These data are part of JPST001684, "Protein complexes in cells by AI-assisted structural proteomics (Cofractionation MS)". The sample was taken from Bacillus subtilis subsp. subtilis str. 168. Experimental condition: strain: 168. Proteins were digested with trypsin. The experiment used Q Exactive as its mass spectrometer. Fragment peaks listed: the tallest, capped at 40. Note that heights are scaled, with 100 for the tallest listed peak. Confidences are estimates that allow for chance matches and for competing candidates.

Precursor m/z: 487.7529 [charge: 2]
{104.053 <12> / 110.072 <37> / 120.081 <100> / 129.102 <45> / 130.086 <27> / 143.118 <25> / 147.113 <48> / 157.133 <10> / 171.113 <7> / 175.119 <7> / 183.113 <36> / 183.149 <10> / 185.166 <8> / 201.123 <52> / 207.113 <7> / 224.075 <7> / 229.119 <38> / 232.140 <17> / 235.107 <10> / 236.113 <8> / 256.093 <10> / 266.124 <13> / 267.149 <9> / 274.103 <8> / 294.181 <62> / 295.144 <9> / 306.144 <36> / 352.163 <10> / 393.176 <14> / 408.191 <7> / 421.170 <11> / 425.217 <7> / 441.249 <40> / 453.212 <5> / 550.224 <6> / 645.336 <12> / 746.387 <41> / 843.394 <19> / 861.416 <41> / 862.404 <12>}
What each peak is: 147.113 [y1] | 294.181 [y2] | 441.249 [y3] | 645.336 [y5] | 746.387 [y6] | 861.416 [y7] | 229.119 [b2] | 129.102 [y1-H2O] | 130.086 [y1-NH3] | 201.123 [a2] | 256.093 [int DTG-H2O] | 267.149 [int FF-CO] | 274.103 [int DTG] | 295.144 [int FF] | 306.144 [int TGF] | 352.163 [int GFF] | 421.170 [int DTGF] | 453.212 [int TGFF] | 120.081 [imm. F]
Proposed sequence: IDTGFFFK
Probability correct: 0.99
Modified residues: none
Calculated mass: 973.4909 Da
Matched intensity: 68%
From protein: tRNA hydroxylation protein P2 (trhP2, O32035)
Protein positions: 298-305
Organism: Bacillus subtilis
Precursor neutral mass: 973.491 Da